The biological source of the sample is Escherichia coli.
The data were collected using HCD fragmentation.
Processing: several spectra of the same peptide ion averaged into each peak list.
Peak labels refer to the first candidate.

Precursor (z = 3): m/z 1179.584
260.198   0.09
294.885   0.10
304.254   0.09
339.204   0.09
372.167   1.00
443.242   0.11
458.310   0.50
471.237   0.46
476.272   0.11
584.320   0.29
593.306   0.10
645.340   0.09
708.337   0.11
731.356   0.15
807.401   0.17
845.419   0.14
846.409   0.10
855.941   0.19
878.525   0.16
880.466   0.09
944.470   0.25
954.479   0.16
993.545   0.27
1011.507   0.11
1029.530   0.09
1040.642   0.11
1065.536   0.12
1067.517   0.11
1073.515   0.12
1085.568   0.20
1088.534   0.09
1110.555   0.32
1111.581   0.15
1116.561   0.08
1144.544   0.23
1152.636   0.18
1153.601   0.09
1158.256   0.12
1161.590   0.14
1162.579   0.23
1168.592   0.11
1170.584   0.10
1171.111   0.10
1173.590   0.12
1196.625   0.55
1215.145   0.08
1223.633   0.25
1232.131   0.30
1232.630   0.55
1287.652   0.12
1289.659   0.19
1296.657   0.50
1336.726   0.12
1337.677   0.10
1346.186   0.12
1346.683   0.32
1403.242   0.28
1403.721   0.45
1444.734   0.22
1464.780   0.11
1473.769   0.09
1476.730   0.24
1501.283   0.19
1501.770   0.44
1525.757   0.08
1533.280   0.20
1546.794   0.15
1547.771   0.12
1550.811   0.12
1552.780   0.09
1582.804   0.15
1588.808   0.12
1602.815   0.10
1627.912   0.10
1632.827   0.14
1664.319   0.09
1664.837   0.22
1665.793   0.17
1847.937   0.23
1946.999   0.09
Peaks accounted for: {"458.310": "y4", "1582.804": "y13", "1232.630": "y21^2", "1346.683": "y23^2 +VE", "1403.721": "y24^2 +N", "1664.837": "y28^2", "372.167": "b3 +AHY", "471.237": "b4 +V", "584.320": "b5 +L", "731.356": "b6 +M[Oxidation]", "944.470": "b8 +NV", "1073.515": "b9 +E", "1144.544": "b10 +A", "855.941": "b15^2", "1011.507": "y17-NH3^2", "1337.677": "y23-H2O^2", "1632.827": "y28-CH4SO^2", "880.466": "b8-CH4SO", "443.242": "a4", "1116.561": "a10", "1158.256": "parent-CH4SO^3", "1173.590": "parent-H2O^3"}
Matches:
1. AHYVLM[Oxidation]NVEAPQEVIDELETTFRFN[Deamidated]DAVIR, 50%
2. AHYVLM[Oxidation]N[Deamidated]VEAPQEVIDELETTFRFNDAVIR, 40%
Protein match: Small ribosomal subunit protein bS6 (rpsF, P02358)
Residues: 57-86
Taxon: Escherichia coli